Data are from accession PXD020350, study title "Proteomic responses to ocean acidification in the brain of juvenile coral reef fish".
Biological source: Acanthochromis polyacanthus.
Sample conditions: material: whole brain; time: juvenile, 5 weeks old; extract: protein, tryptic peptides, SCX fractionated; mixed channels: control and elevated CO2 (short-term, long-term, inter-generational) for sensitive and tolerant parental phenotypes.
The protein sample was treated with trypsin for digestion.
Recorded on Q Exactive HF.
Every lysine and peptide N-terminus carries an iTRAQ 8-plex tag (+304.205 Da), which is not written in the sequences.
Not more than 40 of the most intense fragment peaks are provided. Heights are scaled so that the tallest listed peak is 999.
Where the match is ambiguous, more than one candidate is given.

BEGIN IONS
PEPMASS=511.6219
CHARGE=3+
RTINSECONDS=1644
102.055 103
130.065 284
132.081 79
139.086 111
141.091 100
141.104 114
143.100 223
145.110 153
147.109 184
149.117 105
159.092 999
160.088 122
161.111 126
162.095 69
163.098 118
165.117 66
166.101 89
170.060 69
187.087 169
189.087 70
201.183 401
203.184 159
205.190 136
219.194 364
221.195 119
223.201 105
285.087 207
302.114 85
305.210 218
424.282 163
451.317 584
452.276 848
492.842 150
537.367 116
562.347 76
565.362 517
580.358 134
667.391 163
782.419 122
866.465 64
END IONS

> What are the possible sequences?
FLWDSEK, 99%

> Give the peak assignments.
{"159.092": "imm W", "452.276": "b1", "451.317": "y1", "565.362": "b2", "305.210": "cleaved tag", "667.391": "y3", "424.282": "a1", "580.358": "y2", "782.419": "y4", "537.367": "a2", "102.055": "imm E", "302.114": "int WD", "562.347": "y2-H2O", "866.465": "b4"}

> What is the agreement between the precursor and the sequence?
The calculated m/z comes out at 511.6238, for an error of -3.7 ppm.